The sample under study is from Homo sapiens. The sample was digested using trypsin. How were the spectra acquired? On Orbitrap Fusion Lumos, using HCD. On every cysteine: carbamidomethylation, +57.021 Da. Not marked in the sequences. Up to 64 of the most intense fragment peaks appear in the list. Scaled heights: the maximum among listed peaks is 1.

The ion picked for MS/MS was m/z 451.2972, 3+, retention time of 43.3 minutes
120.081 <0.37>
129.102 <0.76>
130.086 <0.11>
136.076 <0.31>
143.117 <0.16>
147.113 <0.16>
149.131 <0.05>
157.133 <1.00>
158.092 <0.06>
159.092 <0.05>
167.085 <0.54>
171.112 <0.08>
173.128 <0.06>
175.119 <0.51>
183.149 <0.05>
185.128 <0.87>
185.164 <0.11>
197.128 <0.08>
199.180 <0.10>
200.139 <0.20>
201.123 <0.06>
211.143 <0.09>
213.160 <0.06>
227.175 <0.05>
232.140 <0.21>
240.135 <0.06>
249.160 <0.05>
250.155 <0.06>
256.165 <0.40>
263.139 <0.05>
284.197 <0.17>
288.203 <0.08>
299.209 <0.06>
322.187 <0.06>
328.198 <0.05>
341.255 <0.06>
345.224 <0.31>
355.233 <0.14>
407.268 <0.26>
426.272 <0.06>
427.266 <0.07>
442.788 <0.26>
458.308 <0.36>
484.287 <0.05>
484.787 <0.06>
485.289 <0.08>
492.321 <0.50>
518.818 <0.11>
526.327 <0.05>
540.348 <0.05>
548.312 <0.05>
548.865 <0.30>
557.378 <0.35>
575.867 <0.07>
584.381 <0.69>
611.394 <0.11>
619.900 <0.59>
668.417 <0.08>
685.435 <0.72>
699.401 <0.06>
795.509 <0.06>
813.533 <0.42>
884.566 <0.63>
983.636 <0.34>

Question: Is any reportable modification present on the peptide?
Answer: None to report.

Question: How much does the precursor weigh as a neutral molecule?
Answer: Evaluating 3 × (m/z − 1.00728) gives 1350.870 Da.

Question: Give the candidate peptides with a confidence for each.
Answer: LAAIVAKQVLLGR
P(correct): 0.99

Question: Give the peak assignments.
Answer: 175.119 (y1), 232.140 (y2), 345.224 (y3), 458.308 (y4), 557.378 (y5), 685.435 (y6), 813.533 (y7), 407.268 (y7^2+), 884.566 (y8), 442.788 (y8^2+), 983.636 (y9), 492.321 (y9^2+), 548.865 (y10^2+), 584.381 (y11^2+), 619.900 (y12^2+), 185.128 (b2), 256.165 (b3), 795.509 (b8), 158.092 (y1-NH3), 328.198 (y3-NH3), 540.348 (y5-NH3), 575.867 (y11-NH3^2+), 157.133 (a2), 143.117 (VA-CO internal), 171.112 (VA internal), 185.164 (IV-CO internal), 199.180 (LL-CO internal), 200.139 (AK internal), 213.160 (IV internal), 227.175 (LL internal), 284.197 (AIV internal), 299.209 (VAK internal), 355.233 (AAIV internal), 427.266 (VAKQ internal)

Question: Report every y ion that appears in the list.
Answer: y1, y2, y3, y4, y5, y6, y7, y8, y9, y10, y11 and y12.

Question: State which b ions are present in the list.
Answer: b2, b3 and b8.

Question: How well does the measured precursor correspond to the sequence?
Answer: Computed m/z 451.2976, giving -1.0 ppm error.

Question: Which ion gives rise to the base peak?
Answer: What appears at m/z 157.133 is a2, namely the first 2 residues (LA), charge 1+, minus CO.